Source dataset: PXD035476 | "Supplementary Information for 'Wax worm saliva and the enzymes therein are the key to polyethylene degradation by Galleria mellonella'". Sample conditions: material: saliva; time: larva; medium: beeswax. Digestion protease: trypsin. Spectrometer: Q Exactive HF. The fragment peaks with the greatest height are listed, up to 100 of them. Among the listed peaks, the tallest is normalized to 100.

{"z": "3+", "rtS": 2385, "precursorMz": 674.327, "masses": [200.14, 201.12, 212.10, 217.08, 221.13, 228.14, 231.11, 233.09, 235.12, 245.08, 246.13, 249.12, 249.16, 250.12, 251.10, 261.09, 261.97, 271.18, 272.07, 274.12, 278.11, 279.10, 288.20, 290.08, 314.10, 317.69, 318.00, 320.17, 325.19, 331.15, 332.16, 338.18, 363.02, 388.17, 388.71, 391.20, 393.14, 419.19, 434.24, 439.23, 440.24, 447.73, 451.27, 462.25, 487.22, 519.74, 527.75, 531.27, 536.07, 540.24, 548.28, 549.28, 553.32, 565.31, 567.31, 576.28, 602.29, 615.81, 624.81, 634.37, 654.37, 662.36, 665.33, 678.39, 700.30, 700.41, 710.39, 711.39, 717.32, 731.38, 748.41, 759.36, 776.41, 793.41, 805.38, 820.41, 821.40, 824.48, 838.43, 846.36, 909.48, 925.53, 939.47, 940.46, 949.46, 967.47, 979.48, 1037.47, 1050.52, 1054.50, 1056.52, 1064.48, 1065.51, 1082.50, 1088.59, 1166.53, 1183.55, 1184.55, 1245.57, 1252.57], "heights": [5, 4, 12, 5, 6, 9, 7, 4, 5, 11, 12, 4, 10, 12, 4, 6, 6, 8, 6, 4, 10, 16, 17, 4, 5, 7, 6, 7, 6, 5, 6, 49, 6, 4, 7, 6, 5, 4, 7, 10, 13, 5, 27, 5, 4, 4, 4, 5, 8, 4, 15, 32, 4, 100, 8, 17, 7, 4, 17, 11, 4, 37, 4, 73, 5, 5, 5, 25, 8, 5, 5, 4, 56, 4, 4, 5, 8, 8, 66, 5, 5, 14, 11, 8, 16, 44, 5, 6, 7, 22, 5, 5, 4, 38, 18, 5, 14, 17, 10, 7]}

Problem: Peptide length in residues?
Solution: Number of residues: 16.

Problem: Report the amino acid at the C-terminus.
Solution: Arginine, i.e. R.

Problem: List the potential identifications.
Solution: TVHPNINYDEC(+57.02)LNYLR (very high, 99%)

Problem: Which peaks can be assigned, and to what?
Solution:
200.14 int(NI-CO)
201.12 b2
212.10 int(PN)
217.08 int(DE-CO)
228.14 int(NI)
235.12 int(HP)
245.08 int(DE)
246.13 int(C(+57.02)L-CO)
250.12 int(NY-CO)
251.10 int(YD-CO)
271.18 y2-NH3
272.07 int(EC(+57.02)-H2O)
274.12 int(C(+57.02)L)
278.11 int(NY)
279.10 int(YD)
288.20 y2
290.08 int(EC(+57.02))
320.17 b3-H2O
325.19 int(PNI)
338.18 b3
388.17 int(C(+57.02)LN)
388.71 b7++
391.20 int(INY)
393.14 int(NYD)
434.24 y3-NH3
439.23 int(PNIN)
451.27 y3
462.25 int(HPNI)
527.75 b9++
531.27 b5-H2O
548.28 y4-NH3
549.28 b5
565.31 y4
602.29 int(PNINY)
634.37 a6
662.36 b6
678.39 y5
717.32 int(PNINYD)
748.41 a7
776.41 b7
821.40 y6-NH3
838.43 y6
939.47 b8
949.46 y7-H2O
967.47 y7
1037.47 b9-NH3
1054.50 b9
1064.48 y8-H2O
1082.50 y8
1183.55 b10
1184.55 b10 13C
1245.57 y9

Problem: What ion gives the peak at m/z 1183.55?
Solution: The peak at m/z 1183.55 is b10: the first 10 residues (TVHPNINYDE), charge 1+.

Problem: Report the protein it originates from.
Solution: N-acyl-aliphatic-L-amino acid amidohydrolase (LOC113517147, A0ABM3MVU0), residues 22 to 37.

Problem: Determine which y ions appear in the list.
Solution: y2, y3, y4, y5, y6, y7, y8 and y9.